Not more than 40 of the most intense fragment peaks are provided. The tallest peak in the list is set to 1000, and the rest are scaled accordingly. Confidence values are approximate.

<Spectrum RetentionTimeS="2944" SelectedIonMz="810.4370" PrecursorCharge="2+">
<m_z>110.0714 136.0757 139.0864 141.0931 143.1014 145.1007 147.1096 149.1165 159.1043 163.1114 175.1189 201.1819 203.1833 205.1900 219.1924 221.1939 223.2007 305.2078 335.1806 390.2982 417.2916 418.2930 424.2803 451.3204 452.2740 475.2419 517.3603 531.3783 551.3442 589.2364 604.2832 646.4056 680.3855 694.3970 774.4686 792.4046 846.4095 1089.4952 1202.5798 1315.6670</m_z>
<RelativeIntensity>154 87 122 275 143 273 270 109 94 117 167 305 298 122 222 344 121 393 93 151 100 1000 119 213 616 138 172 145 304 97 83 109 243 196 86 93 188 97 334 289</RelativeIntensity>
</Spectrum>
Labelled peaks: imm(H) 110.0714, imm(Y) 136.0757, y1+ 175.1189, a1+ 390.2982, b1+ 418.2930, y3+ 475.2419, b2+ 531.3783, y4+ 604.2832, b4+ 774.4686, y6+ 846.4095, y8+ 1089.4952, y9+ 1202.5798
Proposed sequence: [iTRAQ8plex]-ILQDIEEHYR
Estimated confidence: near certain
Runners-up: n/a
Theoretical neutral mass: 1618.8622 Da | Precursor mass error: -1.7 ppm | Cleavages seen: 6 of 9 | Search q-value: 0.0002 | Observed mass: 1618.859 Da | Residues whose order the peaks leave open: Q3-D4, I5-E6, H8-Y9

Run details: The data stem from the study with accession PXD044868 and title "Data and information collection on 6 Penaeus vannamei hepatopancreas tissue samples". Sampled organism(s): Penaeus vannamei. Conditions of this sample: material: hepatopancreas; treatment: white spot syndrome virus infection; time: 12 h post infection. The protease used was trypsin. Measurements were performed with Q Exactive HF as the instrument.